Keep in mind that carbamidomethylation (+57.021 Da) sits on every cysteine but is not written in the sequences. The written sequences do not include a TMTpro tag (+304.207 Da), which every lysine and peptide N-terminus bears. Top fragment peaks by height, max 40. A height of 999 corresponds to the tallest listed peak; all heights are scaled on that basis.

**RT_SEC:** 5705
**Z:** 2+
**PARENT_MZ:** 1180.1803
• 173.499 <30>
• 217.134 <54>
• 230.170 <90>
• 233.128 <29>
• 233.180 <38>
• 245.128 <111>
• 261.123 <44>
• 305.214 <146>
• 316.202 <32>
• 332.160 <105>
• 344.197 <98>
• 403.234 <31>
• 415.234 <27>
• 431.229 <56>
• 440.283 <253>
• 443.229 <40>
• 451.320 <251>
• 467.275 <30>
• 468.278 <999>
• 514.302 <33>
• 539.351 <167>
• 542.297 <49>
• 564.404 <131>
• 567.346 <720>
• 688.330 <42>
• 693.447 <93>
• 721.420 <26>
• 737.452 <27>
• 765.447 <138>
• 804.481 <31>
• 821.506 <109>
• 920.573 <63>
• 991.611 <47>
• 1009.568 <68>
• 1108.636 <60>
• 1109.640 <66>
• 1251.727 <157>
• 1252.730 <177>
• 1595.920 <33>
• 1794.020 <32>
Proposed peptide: YVPTPFVPYAVQELK
Estimated confidence: 0.99
Modified residues: only the fixed ones
Theoretical neutral mass: 2358.3485 Da
Precursor mass error: -1.0 ppm
Cleavages seen: 11 of 14
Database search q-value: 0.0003
Protein: RCG40012, isoform CRA_a (Pgm2l1, A6I6M0)
Residues: 151-165
Taxon: Rattus norvegicus
Precursor neutral mass: 2358.346 Da
Fragment matches: PF-CO internal = 217.134; PY-CO internal = 233.128; PF internal = 245.128; PY internal = 261.123; cleaved tag = 305.214; PYA internal = 332.160; PFV internal = 344.197; VPYA internal = 431.229; a1+ = 440.283; PTPF internal = 443.229; y1+ = 451.320; b1+ = 468.278; a2+ = 539.351; PTPFV internal = 542.297; y2+ = 564.404; b2+ = 567.346; PYAVQE internal = 688.330; y3+ = 693.447; a4+ = 737.452; b4+ = 765.447; y4-NH3+ = 804.481; y4+ = 821.506; y5+ = 920.573; y6+ = 991.611; b6+ = 1009.568; b7+ = 1108.636; b7+ isotope = 1109.640; y8+ = 1251.727; y8+ isotope = 1252.730

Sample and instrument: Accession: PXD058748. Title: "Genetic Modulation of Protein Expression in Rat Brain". The biological source of the sample is Rattus norvegicus. Experimental condition: material: whole brain. Proteolysis was carried out with trypsin. The instrument in this experiment was Orbitrap Fusion; ions were fragmented by HCD.